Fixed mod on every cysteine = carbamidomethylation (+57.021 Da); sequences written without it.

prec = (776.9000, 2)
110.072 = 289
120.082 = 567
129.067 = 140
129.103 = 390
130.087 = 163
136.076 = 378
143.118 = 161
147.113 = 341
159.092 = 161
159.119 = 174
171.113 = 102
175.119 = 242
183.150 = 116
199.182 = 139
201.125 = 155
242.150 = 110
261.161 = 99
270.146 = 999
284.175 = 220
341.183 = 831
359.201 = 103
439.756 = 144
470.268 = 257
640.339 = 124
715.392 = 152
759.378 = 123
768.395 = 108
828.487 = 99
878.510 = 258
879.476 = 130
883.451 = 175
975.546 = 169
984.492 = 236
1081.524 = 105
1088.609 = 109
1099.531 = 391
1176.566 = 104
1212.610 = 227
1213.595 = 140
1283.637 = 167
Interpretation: [Formyl]-LQALDTGWNELHK
P(correct): 90%
Close rivals: -
Chemical formula: C69H105N19O22
Intensity explained: 54%
Backbone bonds with an ion: 8 of 12
From protein: Spectrin beta chain, non-erythrocytic 1 (SPTBN1, Q01082)
Location: 1144-1156
Species: Homo sapiens
Ions assigned: 110.072 imm. H; 129.103 y1-H2O; 130.087 y1-NH3; 147.113 y1; 159.092 imm. W; 242.150 a2; 270.146 b2; 284.175 y2; 341.183 b3; 640.339 y5; 883.451 y7; 984.492 y8; 1081.524 y9-H2O; 1099.531 y9; 1212.610 y10; 1283.637 y11

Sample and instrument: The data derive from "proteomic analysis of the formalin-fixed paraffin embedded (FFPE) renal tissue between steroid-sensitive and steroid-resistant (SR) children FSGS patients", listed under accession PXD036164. Origin (species): Homo sapiens. The enzyme used for digestion was trypsin. Tandem mass spectra were obtained on Q Exactive HF by means of HCD fragmentation.